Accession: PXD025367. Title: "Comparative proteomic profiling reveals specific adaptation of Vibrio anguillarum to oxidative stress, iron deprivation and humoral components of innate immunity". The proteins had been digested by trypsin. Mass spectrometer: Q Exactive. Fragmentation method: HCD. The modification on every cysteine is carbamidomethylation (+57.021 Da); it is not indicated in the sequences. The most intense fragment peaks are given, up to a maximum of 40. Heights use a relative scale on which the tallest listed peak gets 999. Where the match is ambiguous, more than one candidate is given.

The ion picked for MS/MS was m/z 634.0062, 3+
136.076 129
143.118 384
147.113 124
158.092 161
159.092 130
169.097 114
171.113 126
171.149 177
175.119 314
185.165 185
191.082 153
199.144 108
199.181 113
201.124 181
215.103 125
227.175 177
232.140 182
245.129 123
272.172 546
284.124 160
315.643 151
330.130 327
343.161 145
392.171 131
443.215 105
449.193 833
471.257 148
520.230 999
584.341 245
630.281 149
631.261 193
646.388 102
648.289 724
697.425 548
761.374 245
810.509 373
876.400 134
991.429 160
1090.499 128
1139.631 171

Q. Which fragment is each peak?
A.
- 175.119: y1 +R
- 232.140: y2 +G
- 392.171: y3 +C
- 449.193: y4 +G
- 520.230: y5 +A
- 648.289: y6 +Q
- 761.374: y7 +I
- 876.400: y8 +D
- 991.429: y9 +D
- 1090.499: y10 +V
- 471.257: b4
- 584.341: b5 +L
- 697.425: b6 +L
- 810.509: b7 +I
- 1139.631: b10 +VDD
- 158.092: y1-NH3
- 631.261: y6-NH3
- 199.181: IL-CO internal
- 215.103: VD internal
- 227.175: IL internal
- 330.130: VDD internal
- 343.161: NDI internal
- 443.215: IVDD internal

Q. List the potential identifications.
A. KNDILLIVDDIQAGCGR
Reliability: almost certain, 99%

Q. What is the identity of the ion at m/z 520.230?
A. The peak at m/z 520.230 is assigned to y5, which represents the last 5 residues (AGCGR), charge 1+.

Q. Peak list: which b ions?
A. b4, b5, b6, b7 and b10.

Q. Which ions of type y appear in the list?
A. y1, y2, y3, y4, y5, y6, y7, y8, y9 and y10.